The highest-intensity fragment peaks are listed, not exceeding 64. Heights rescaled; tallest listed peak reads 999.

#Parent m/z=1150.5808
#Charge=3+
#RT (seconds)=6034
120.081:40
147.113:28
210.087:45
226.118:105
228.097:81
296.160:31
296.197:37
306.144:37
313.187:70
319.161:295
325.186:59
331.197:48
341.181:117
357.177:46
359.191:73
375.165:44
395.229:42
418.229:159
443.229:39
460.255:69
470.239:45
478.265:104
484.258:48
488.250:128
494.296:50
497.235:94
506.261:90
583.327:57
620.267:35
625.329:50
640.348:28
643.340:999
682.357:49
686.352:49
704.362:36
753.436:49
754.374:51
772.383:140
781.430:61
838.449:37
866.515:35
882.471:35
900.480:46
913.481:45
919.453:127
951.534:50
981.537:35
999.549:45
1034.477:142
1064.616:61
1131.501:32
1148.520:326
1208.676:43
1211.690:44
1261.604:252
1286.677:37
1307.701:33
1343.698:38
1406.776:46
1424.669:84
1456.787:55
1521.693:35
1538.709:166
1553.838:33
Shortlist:
#1 GTSIFPTPVVGMVGLIENVNYLNDFEPQVGDK [99%]
Modified residues: none
Formula: C156H241N37O49S
Error: -0.5 ppm
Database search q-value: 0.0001
From protein: Phosphoribosylformylglycinamidine synthase subunit PurL (purL, P65900)
Neutral mass: 3448.721 Da
Assigned peaks: 120.081 (immonium F); 147.113 (y1+); 226.118 (internal PQ); 228.097 (b3-H2O+); 296.160 (internal PTP); 296.197 (internal PVV); 319.161 (y3+); 325.186 (internal PQV); 331.197 (a4+); 341.181 (b4-H2O+); 357.177 (internal IEN); 359.191 (b4+); 395.229 (internal PTPV); 418.229 (y4+); 443.229 (internal FPTP); 478.265 (a5+); 484.258 (internal PVVGM); 488.250 (b5-H2O+); 494.296 (internal PTPVV); 497.235 (internal PQVGD); 506.261 (b5+); 583.327 (internal PVVGMV); 625.329 (y6-H2O+); 643.340 (y6+); 686.352 (b7-H2O+); 704.362 (b7+); 754.374 (y7-H2O+); 772.383 (y7+); 882.471 (b9-H2O+); 900.480 (b9+); 919.453 (y8+); 981.537 (b10-H2O+); 999.549 (b10+); 1034.477 (y9+); 1131.501 (y10-NH3+); 1148.520 (y10+); 1261.604 (y11+); 1286.677 (b13+); 1343.698 (b14+); 1424.669 (y12+); 1456.787 (b15+); 1521.693 (y13-NH3+); 1538.709 (y13+)

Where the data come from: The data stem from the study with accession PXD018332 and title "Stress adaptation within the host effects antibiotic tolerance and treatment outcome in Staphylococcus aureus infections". The biological material was derived from Staphylococcus aureus. Experimental condition: extract: insoluble protein fraction, trypsin digest. The protein sample was treated with trypsin for digestion. Instrument for these spectra: Q Exactive.